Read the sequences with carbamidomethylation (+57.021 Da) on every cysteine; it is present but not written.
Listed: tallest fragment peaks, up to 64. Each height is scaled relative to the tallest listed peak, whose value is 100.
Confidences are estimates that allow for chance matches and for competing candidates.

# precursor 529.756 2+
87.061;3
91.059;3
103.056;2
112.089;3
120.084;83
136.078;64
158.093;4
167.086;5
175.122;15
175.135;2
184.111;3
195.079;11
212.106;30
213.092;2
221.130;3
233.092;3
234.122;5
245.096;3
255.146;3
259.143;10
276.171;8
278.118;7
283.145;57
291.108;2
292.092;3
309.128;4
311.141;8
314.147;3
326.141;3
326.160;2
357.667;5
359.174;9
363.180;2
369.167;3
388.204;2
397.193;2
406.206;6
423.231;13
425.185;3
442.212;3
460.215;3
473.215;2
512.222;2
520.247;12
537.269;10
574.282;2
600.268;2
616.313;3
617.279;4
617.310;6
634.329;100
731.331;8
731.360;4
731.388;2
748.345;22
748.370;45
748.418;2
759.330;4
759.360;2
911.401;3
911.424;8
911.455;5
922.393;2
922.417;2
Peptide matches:
  FYNPNFTR 99%
Modified residues: none
Calculated mass: 1057.4981 Da
Bonds covered: 7 of 7
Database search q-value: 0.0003
Measured neutral mass: 1057.497 Da
Order taken from the database: none
Annotation:
m/z 120.084: imm(F)
m/z 136.078: imm(Y)
m/z 158.093: y1-NH3
m/z 175.122: y1
m/z 259.143: y2-NH3
m/z 276.171: y2
m/z 283.145: a2
m/z 311.141: b2
m/z 397.193: a3
m/z 406.206: y3-NH3
m/z 423.231: y3
m/z 425.185: b3
m/z 460.215: PNFT internal
m/z 473.215: NPNF internal
m/z 520.247: y4-NH3
m/z 537.269: y4
m/z 616.313: y5-H2O
m/z 617.310: y5-NH3
m/z 634.329: y5
m/z 731.360: y6-NH3
m/z 748.370: y6
m/z 911.424: y7

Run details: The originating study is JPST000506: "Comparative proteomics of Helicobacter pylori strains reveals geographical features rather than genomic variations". The sample: organism: Helicobacter pylori. Digestion of the proteins employed trypsin.